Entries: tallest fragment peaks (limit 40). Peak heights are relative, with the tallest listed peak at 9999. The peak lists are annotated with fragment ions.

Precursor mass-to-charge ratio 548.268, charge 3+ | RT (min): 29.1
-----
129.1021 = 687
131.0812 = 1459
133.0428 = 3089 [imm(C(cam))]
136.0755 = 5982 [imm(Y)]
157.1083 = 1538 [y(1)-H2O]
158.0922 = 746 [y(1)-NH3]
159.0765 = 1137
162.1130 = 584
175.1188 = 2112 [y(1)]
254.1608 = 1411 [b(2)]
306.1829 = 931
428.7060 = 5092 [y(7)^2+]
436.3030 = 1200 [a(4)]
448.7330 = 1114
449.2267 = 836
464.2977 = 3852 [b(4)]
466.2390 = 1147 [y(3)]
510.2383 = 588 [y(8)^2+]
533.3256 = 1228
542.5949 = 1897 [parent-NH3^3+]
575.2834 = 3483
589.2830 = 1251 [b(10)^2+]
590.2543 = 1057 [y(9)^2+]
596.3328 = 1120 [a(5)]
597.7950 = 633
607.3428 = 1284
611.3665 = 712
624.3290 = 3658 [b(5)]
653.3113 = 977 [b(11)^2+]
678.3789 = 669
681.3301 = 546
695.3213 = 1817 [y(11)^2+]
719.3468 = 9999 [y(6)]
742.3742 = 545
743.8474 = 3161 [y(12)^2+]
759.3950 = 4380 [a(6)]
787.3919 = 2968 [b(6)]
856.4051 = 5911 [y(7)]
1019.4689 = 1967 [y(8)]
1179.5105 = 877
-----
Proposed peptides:
1) RPPLC[+57.0215]YHN[-17.0265]GVQYR, moderate
Neutral mass: 1641.782 Da

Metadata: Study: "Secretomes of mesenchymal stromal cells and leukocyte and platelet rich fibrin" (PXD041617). Biological source: Homo sapiens. Peptides were generated by digestion with trypsin. Instrument: LTQ Orbitrap Elite; fragmentation: HCD.